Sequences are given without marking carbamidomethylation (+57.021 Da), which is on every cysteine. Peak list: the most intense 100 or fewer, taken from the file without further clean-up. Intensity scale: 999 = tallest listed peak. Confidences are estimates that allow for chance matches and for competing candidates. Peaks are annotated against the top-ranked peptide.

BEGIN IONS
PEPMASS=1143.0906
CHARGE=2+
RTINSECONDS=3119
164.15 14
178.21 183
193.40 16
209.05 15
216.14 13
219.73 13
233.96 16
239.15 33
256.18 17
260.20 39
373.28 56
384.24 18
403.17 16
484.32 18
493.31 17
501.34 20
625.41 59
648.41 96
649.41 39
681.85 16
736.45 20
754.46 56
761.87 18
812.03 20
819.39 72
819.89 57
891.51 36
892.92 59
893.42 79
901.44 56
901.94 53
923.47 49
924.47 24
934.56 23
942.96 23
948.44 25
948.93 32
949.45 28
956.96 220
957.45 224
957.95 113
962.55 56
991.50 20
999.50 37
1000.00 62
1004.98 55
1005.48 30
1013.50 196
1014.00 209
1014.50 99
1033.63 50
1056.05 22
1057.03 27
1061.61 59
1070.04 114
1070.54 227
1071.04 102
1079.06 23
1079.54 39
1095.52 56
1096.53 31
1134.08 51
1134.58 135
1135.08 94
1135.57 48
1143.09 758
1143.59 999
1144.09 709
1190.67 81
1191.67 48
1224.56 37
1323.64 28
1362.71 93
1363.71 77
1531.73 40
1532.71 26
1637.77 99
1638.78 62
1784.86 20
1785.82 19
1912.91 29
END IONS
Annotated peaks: 239.15: b2-17, 256.18: b2, 260.20: y2, 373.28: y3, 384.24: b3, 484.32: y4-17, 501.34: y4, 625.41: b5, 648.41: y5, 649.41: y5 isotope, 681.85: b12^2+, 736.45: b6-18, 754.46: b6, 761.87: b13^2+, 819.39: b14^2+, 819.89: b14^2+ isotope, 891.51: b7, 892.92: b15^2+, 893.42: b15^2+ isotope, 923.47: y7, 924.47: y7 isotope, 934.56: a8, 942.96: y16-17^2+, 948.44: b16-17^2+, 948.93: b16-17^2+ isotope, 956.96: b16^2+, 957.45: b16^2+ isotope, 957.95: b16^2+ 2nd isotope, 962.55: b8, 1004.98: b17-17^2+, 1005.48: b17-17^2+ isotope, 1013.50: b17^2+, 1014.00: b17^2+ isotope, 1014.50: b17^2+ 2nd isotope, 1033.63: a9, 1061.61: b9, 1070.04: b18^2+, 1070.54: b18^2+ isotope, 1071.04: b18^2+ 2nd isotope, 1095.52: y9, 1096.53: y9 isotope, 1134.08: p-18^2+, 1134.58: p-17^2+, 1135.08: p-17^2+ isotope, 1135.57: p-17^2+ 2nd isotope, 1143.09: p^2+, 1143.59: p^2+ isotope, 1144.09: p^2+ 2nd isotope, 1190.67: b10, 1191.67: b10 isotope, 1224.56: y10, 1323.64: y11, 1362.71: b12, 1363.71: b12 isotope, 1531.73: y13, 1637.77: b14, 1638.78: b14 isotope, 1784.86: b15, 1912.91: b16
Candidate sequences: {"VRQLKEHAVEGDCDFQLLK": "99%"}
PTMs: only the fixed ones; Chemical formula: C99H161N29O31S; Monoisotopic mass: 2284.1634 Da; Precursor mass error: +1.4 ppm; Explained intensity: 89%; Backbone bonds with an ion: 15 of 18; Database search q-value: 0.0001; Residues the ladder does not order: V1-R2, L4-K5, G11-D12

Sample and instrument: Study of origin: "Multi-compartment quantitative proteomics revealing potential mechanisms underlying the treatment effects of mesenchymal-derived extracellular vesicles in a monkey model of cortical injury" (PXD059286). Derived from Macaca mulatta. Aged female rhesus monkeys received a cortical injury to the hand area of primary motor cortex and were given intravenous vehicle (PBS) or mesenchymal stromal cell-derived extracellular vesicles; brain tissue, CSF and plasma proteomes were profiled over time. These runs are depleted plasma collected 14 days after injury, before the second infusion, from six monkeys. Sample conditions: material: depleted plasma; health: cortical injury of primary motor cortex; time: 14 days after injury (before second infusion). Proteins were subjected to digestion with trypsin. Peptides were fragmented with HCD and the spectra were recorded on Orbitrap Fusion Lumos.